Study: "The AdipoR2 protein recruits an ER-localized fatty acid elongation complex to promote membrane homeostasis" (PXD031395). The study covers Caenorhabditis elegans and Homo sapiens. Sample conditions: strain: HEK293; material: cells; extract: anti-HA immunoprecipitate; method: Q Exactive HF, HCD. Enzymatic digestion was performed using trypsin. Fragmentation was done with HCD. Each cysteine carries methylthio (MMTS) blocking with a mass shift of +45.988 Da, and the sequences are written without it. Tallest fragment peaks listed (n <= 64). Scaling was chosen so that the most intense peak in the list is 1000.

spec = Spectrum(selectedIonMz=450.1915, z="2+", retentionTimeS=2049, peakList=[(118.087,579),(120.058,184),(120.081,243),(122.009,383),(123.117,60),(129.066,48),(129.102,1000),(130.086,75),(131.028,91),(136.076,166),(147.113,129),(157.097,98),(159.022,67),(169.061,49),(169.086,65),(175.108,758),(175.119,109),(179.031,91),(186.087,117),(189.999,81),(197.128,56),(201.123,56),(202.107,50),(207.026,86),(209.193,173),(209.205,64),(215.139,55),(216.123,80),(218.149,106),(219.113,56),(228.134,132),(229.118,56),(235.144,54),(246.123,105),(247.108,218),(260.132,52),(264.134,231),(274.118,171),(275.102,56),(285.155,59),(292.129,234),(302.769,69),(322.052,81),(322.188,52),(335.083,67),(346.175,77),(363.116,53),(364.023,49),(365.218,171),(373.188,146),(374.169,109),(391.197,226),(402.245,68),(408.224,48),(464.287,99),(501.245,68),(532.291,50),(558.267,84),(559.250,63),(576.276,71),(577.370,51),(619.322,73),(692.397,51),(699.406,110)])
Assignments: {"y1": 118.09, "y2": 175.11, "b2": 292.13, "b3": 391.20, "b5": 576.28, "y2-H2O": 157.10, "y4-H2O": 363.12, "b2-H2O": 274.12, "b2-NH3": 275.10, "b3-H2O": 373.19, "b3-NH3": 374.17, "b4-H2O": 501.25, "b5-H2O": 558.27, "b5-NH3": 559.25, "a2": 264.13, "VQG internal": 285.16, "QGC internal": 335.08, "Imm-Y": 136.08}
Possible peptides:
1) QYVQGCGV 98%
Modified residues: only the fixed ones
Elemental formula: C37H58N10O12S2
Calculated mass: 898.3677 Da
Error: +0.8 ppm
Backbone bonds with an ion: 5 of 7
Neutral mass: 898.368 Da
Order taken from the database: Q1-Y2, Q4-G5